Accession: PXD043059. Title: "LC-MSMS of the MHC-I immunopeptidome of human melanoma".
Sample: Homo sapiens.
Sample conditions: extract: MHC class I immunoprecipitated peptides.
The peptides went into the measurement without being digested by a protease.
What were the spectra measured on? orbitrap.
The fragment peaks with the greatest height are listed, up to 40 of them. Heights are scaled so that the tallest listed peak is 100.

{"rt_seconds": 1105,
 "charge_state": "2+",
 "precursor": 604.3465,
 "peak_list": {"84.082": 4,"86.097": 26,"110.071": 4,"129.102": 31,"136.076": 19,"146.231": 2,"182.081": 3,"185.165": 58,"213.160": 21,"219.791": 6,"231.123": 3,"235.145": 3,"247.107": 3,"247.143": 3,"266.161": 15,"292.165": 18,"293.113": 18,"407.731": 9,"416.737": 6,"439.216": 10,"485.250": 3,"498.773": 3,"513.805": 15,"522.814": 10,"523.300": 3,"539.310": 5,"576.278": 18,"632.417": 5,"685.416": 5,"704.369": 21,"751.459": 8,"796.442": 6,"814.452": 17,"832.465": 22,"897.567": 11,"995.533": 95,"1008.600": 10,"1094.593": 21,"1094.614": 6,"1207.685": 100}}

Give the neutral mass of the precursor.
Applying (m/z − 1.00728) × 2 yields 1206.678 Da.

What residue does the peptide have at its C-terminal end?
Tyrosine, written Y.

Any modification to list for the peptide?
Modifications to report: none.

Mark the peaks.
182.081 = y(1) +Y, 439.216 = y(3) +KE, 576.278 = y(4) +H, 704.369 = y(5) +K, 832.465 = y(6) +K, 416.737 = y(6)^2, 995.533 = y(7) +Y, 1094.593 = y(8) +V, 213.160 = b(2) +LV, 632.417 = b(5) +YKK, 897.567 = b(7) +HK, 513.805 = b(8)^2 +E, 293.113 = y(2)-H2O, 814.452 = y(6)-H2O, 407.731 = y(6)-H2O^2, 751.459 = b(6)-H2O, 1008.600 = b(8)-H2O, 185.165 = a(2), 1207.685 = p, 266.161 = int. KH, 292.165 = int. YK, 523.300 = int. KHKE, 84.082 = K-NH3 immonium, 86.097 = L/I immonium, 110.071 = H immonium, 136.076 = Y immonium

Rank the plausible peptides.
LVYKKHKEY
ID confidence: high

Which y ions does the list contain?
y1, y3, y4, y5, y6, y7 and y8.

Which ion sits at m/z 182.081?
Identity of m/z 182.081: y(1) - the last residue (Y), charge 1+.